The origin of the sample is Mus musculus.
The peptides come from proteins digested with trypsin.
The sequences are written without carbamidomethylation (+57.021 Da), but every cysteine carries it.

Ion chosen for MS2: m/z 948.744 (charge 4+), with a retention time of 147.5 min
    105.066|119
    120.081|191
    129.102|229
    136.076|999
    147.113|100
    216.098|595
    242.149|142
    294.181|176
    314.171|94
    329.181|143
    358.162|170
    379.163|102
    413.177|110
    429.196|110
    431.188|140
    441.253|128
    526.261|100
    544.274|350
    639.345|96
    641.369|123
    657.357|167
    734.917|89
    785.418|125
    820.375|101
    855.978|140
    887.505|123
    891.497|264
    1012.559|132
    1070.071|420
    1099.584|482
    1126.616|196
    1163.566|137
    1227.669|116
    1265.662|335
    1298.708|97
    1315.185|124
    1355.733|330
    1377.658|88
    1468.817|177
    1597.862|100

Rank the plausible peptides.
1. SQSQILQTNYVDYLDELALEIGAKPDFVSLFFK [firm]

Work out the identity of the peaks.
120.081 -> imm F, 129.102 -> y1-H2O, 136.076 -> imm Y, 147.113 -> y1, 216.098 -> b2, 242.149 -> internal QI, 294.181 -> y2, 314.171 -> internal ELA, 329.181 -> internal SQI, 358.162 -> internal LDE, 379.163 -> internal TNY, 413.177 -> b4-H2O, 429.196 -> internal DELA, 431.188 -> b4, 441.253 -> y3, 526.261 -> b5-H2O, 544.274 -> b5, 639.345 -> b6-H2O, 641.369 -> y5, 657.357 -> b6, 734.917 -> y13^2, 785.418 -> b7, 855.978 -> y15^2, 887.505 -> y7, 891.497 -> y16^2, 1012.559 -> y18^2, 1070.071 -> y19^2, 1099.584 -> y9, 1126.616 -> y20^2, 1163.566 -> b10, 1227.669 -> y10, 1265.662 -> y22^2, 1298.708 -> y11, 1315.185 -> y23^2, 1355.733 -> y12, 1377.658 -> b12, 1468.817 -> y13, 1597.862 -> y14